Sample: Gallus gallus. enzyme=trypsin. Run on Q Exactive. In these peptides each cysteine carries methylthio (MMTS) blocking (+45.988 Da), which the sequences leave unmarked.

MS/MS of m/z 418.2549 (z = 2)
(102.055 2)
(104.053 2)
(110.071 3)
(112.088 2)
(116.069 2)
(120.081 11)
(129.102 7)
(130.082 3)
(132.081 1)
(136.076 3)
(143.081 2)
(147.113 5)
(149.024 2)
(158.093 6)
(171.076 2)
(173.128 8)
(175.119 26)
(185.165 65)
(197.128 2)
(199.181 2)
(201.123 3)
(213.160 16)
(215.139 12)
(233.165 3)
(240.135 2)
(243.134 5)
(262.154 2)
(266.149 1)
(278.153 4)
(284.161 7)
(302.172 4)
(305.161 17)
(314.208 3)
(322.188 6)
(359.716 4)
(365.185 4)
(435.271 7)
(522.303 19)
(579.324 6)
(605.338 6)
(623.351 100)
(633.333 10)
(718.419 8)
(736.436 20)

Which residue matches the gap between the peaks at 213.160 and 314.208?
Gap: 101.048 | Match: threonine (T) | Residue mass: 101.048

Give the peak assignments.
{"y1 +R": 175.12, "y2 +F": 322.19, "y3 +L": 435.27, "y4 +S": 522.30, "y5 +T": 623.35, "y6 +L": 736.44, "b2 +VL": 213.16, "b3 +T": 314.21, "y1-NH3": 158.09, "y2-NH3": 305.16, "y5-H2O": 605.34, "y6-H2O": 718.42, "y6-H2O++": 359.72, "a2": 185.17, "internal SL-CO": 173.13, "internal LT-H2O": 197.13, "internal SL": 201.12, "internal LT": 215.14, "internal LTS-H2O": 284.16, "internal LTS": 302.17, "immonium R-NH3": 112.09, "immonium F": 120.08}

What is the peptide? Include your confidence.
VLTSLFR
Posterior probability: 0.99

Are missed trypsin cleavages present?
None.

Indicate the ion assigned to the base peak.
The signal at m/z 623.351 corresponds to y5, namely the last 5 residues (TSLFR), charge 1+.

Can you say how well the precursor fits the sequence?
The calculated m/z is 418.2554, so the error is -1.3 ppm.